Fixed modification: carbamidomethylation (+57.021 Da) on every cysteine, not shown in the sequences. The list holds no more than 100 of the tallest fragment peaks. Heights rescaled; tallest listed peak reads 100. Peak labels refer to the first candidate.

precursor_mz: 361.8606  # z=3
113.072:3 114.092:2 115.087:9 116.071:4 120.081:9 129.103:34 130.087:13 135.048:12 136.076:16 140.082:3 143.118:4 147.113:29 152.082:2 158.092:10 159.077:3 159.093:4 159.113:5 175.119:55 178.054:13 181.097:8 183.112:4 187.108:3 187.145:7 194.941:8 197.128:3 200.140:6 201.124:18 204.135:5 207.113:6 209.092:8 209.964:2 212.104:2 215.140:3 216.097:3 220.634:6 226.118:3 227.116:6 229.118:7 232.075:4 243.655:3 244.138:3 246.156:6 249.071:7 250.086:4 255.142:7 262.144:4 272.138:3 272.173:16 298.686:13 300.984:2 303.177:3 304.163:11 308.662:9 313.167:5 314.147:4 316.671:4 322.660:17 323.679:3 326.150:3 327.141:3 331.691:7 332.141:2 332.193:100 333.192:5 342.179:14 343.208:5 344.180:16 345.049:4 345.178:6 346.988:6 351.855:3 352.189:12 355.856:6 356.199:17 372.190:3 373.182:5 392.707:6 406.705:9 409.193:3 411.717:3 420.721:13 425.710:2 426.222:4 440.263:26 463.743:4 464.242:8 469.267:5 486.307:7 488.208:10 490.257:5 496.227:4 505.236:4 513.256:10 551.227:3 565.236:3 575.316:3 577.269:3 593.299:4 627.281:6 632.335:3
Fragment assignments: y1 = 175.119, y2 = 272.173, y3 = 343.208, y4 = 440.263, y4^2 = 220.634, y5^2 = 298.686, y6^2 = 356.199, y7^2 = 420.721, b2 = 244.138, b3 = 373.182, b4 = 488.208, b5^2 = 322.660, b7^2 = 406.705, y1-NH3 = 158.092, y2-NH3 = 255.142, y7-H2O^2 = 411.717, y8-NH3^2 = 490.257, b2-NH3 = 227.116, b5-NH3 = 627.281, b5-NH3^2 = 314.147, prec-H2O^3 = 355.856
Interpretation: SREDRPAPR
Certainty: 0.99
Modifications: none
Formula: C43H74N18O15
Backbone bonds with an ion: 7 of 8
Protein match: Eukaryotic translation initiation factor 3 subunit A (A0A8R2APM8)
Location: 1009-1017
Species: Bombyx mori
Precursor neutral mass: 1082.560 Da
Order taken from the database: S1-R2

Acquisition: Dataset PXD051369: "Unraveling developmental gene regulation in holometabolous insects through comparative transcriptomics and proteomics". Biological source: Bombyx mori. Sample conditions: material: whole animal; time: pupa, day 3 post-pupation; stage: pupa. The digesting enzyme was trypsin. Instrument and fragmentation method: Orbitrap Exploris 480, HCD.